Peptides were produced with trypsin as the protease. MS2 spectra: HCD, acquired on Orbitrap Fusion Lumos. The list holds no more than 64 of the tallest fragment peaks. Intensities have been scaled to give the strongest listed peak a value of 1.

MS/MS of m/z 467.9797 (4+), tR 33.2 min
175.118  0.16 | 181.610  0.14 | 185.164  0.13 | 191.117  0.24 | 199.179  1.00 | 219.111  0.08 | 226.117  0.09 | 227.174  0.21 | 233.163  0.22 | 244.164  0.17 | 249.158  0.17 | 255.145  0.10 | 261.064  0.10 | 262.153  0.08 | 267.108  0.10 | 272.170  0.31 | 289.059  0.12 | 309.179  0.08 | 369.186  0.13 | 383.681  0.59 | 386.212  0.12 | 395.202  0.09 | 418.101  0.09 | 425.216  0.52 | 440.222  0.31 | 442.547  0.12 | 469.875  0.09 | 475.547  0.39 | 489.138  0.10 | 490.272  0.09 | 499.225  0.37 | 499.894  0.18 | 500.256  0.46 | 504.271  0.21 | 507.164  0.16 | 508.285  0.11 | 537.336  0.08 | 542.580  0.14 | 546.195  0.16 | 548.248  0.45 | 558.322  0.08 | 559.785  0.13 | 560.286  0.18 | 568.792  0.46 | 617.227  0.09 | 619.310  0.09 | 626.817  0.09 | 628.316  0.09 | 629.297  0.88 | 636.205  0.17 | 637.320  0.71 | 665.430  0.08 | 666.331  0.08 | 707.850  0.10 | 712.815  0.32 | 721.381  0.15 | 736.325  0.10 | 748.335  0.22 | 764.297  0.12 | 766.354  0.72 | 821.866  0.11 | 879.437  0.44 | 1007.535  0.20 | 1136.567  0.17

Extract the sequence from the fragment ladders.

Given a precursor m/z of 467.9797 and a charge of 4+, the neutral mass equals 1867.890 Da.

y series read C-terminus first; origin at water plus a proton (19.018):
y1 175.118: +156.100 = R
y2 272.170: +97.052 = P
y3 386.212: +114.042 = N
y4 500.256: +114.044 = N
y5 629.297: +129.041 = E
y6 766.354: +137.057 = H
y7 879.437: +113.083 = L/I
y8 1007.535: +128.098 = K
y9 1136.567: +129.032 = E
Between the last y ion and the whole peptide (MH+): 732.33 = an unassigned stretch

Partial sequence: <gap 732.33>EKLHENNPR. L = Leu or Ile.

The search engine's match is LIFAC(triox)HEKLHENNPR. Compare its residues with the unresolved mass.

732.33 Da is LIFAC(triox)H, whose residues add up to 732.326.
Its calculated mass is 1867.900 Da, and the precursor gives 1867.890.

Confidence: 90%
Peaks accounted for: {"175.118": "y1", "191.117": "int(FA-CO)", "199.179": "a2", "219.111": "int(FA)", "227.174": "b2", "255.145": "y2-NH3", "261.064": "int(C(triox)H-CO)", "267.108": "int(HE)", "272.170": "y2", "289.059": "int(C(triox)H)", "369.186": "y3-NH3", "383.681": "y6²⁺", "386.212": "y3", "395.202": "int(HEK)", "418.101": "int(C(triox)HE)", "425.216": "y10³⁺", "440.222": "y7²⁺", "475.547": "y11³⁺", "489.138": "int(AC(triox)HE)", "499.225": "y12³⁺", "500.256": "y4", "504.271": "y8²⁺", "507.164": "int(FAC(triox)H)", "508.285": "int(HEKL)", "546.195": "int(C(triox)HEK)", "548.248": "y13³⁺", "559.785": "y9-H2O²⁺", "568.792": "y9²⁺", "628.316": "y10-H2O²⁺", "629.297": "y5", "637.320": "y10²⁺", "712.815": "y11²⁺", "748.335": "y12²⁺", "766.354": "y6", "821.866": "y13²⁺", "879.437": "y7", "1007.535": "y8", "1136.567": "y9"}